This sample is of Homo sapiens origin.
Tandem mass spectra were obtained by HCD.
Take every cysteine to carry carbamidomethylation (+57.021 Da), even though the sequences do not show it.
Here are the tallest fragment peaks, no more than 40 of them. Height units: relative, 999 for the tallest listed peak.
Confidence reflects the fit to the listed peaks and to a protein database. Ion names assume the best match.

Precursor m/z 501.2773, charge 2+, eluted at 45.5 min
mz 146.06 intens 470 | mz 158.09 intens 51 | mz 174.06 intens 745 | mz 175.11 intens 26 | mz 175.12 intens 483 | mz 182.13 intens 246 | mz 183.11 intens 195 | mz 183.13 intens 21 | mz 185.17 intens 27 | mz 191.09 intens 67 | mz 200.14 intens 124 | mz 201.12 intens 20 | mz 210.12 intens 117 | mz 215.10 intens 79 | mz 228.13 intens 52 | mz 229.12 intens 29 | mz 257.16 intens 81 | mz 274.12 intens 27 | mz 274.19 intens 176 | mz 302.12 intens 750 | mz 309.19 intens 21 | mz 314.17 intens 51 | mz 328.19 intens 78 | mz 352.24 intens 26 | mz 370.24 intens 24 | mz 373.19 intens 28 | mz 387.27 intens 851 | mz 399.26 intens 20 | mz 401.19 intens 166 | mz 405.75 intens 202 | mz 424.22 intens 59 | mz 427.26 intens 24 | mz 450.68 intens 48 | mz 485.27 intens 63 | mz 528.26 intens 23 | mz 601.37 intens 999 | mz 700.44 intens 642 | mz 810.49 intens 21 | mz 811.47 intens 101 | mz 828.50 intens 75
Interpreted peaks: 175.12 = y1 +R, 274.19 = y2 +V, 387.27 = y3 +L, 601.37 = y5 +VD, 700.44 = y6 +V, 828.50 = y7 +Q, 174.06 = b1 +[Acetyl]-M, 302.12 = b2 +Q, 401.19 = b3 +V, 158.09 = y1-NH3, 257.16 = y2-NH3, 370.24 = y3-NH3, 485.27 = y4-NH3, 810.49 = y7-H2O, 811.47 = y7-NH3, 405.75 = y7-H2O++, 146.06 = a1, 274.12 = a2, 373.19 = a3, 200.14 = int(QV-CO), 201.12 = int(DL-CO), 215.10 = int(VD), 228.13 = int(QV), 229.12 = int(DL), 314.17 = int(VVD), 328.19 = int(VDL), 427.26 = int(VVDL)
Peptide call: [Acetyl]-MQVVDLVR 99%
Modifications: acetylation on the N-terminus
Elemental formula: C43H76N12O13S
Calculated mass: 1000.5376 Da
Error: +2.5 ppm
Taxon: Homo sapiens
Order taken from the database: V4-D5